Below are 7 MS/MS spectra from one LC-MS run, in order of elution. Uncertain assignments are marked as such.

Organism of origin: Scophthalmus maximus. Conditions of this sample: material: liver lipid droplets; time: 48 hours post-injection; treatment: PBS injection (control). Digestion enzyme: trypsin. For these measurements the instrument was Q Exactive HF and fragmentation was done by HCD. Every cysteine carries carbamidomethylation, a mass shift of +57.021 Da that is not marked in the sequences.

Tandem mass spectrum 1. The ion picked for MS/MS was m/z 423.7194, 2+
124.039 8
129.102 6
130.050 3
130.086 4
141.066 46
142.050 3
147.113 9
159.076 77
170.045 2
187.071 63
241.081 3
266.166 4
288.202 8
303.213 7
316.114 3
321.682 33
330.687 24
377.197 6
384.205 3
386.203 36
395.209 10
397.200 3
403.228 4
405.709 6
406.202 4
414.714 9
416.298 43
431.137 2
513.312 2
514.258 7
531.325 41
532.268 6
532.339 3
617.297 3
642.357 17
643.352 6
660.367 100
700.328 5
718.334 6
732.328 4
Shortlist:
1) GEEDLRK [95%]
Elemental formula: C34H59N11O14
Theoretical neutral mass: 845.4243 Da
Precursor error: -0.1 ppm
Matched intensity: 79%
Stretches of unproven order: none
Identified fragments:
  129.102 y1-H2O
  130.086 y1-NH3
  147.113 y1
  159.076 a2
  187.071 b2
  266.166 y4++
  303.213 y2
  316.114 b3
  321.682 y5-H2O++
  330.687 y5++
  386.203 y6-H2O++
  395.209 y6++
  414.714 precursor-H2O++
  416.298 y3
  431.137 b4
  513.312 y4-H2O
  531.325 y4
  642.357 y5-H2O
  660.367 y5
  700.328 b6

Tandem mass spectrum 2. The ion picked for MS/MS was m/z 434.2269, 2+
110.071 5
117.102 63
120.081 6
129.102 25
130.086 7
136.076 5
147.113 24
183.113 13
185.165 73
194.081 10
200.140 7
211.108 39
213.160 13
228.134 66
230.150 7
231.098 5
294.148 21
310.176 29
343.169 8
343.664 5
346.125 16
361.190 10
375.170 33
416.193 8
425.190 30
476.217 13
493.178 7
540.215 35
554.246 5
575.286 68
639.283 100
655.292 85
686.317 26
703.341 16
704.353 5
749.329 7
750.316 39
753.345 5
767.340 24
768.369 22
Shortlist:
1) VITEDYK [85%]
Elemental formula: C39H62N8O14
Theoretical neutral mass: 866.4385 Da
Precursor error: +0.8 ppm
Matched intensity: 29%
Stretches of unproven order: V1-I2, E4-D5
Identified fragments:
  129.102 y1-H2O
  130.086 y1-NH3
  136.076 imm(Y)
  147.113 y1
  185.165 a2
  213.160 b2
  310.176 y2
  346.125 int(TED)
  554.246 y4
  655.292 y5

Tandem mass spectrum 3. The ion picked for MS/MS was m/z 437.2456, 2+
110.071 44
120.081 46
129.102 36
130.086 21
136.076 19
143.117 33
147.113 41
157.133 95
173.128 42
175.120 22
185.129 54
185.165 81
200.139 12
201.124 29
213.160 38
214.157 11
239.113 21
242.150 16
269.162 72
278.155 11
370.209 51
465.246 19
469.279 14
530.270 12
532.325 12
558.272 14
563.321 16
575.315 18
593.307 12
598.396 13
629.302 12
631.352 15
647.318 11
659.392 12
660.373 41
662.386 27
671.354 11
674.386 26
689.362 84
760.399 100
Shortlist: no peptide assigned

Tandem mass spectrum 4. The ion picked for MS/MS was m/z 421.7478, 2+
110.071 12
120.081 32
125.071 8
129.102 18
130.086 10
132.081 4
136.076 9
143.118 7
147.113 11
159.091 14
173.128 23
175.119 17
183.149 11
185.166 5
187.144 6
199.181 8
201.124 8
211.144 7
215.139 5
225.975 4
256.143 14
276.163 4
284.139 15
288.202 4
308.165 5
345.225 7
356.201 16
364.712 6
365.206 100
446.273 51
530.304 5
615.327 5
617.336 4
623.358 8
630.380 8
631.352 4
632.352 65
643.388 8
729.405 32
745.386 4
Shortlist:
1) IPWTVAR [90%]
Elemental formula: C40H63N11O9
Theoretical neutral mass: 841.4810 Da
Precursor error: +0.0 ppm
Matched intensity: 67%
Stretches of unproven order: V5-A6
Identified fragments:
  159.091 imm(W)
  173.128 int(TV-CO)
  175.119 y1
  183.149 a2
  201.124 int(TV)
  211.144 b2
  256.143 int(PW-CO)
  284.139 int(PW)
  308.165 y5-NH3++
  345.225 y3
  356.201 y6-H2O++
  365.206 y6++
  446.273 y4
  615.327 y5-NH3
  632.352 y5
  729.405 y6

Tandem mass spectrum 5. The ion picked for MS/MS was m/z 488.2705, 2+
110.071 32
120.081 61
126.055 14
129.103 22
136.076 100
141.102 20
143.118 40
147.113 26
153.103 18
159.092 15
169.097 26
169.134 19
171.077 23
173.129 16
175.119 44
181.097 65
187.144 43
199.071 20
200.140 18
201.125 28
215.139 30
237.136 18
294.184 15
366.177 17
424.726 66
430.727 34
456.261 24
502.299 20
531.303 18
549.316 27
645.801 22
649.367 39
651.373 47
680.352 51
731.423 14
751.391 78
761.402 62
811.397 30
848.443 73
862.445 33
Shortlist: no reliable match

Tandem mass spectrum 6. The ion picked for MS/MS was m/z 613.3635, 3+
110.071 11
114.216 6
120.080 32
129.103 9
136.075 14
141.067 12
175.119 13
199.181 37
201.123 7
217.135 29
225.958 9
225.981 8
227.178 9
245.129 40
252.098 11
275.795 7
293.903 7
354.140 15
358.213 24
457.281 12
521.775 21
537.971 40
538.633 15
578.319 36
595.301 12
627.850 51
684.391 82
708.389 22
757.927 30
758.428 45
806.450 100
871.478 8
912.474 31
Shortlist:
1) LLPFLVIGGVRPDSAQR [90%]
Elemental formula: C84H140N24O22
Theoretical neutral mass: 1837.0574 Da
Precursor error: +6.1 ppm
Matched intensity: 75%
Stretches of unproven order: G8-Q16
Identified fragments:
  120.080 imm(F)
  175.119 y1
  199.181 a2
  217.135 int(PF-CO)
  227.178 b2
  245.129 int(PF)
  358.213 int(LPF)
  457.281 int(PFLV)
  521.775 y10++
  537.971 y15+++
  578.319 y11++
  627.850 y12++
  684.391 y13++
  757.927 y14++
  758.428 y14++ isotope
  806.450 y15++

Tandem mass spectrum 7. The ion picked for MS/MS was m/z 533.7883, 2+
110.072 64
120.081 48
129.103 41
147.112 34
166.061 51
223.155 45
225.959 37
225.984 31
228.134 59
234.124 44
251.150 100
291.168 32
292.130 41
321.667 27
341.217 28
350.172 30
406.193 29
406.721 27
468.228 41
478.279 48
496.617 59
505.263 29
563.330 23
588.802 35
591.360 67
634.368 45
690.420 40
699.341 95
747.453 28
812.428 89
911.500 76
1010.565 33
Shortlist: no peptide assigned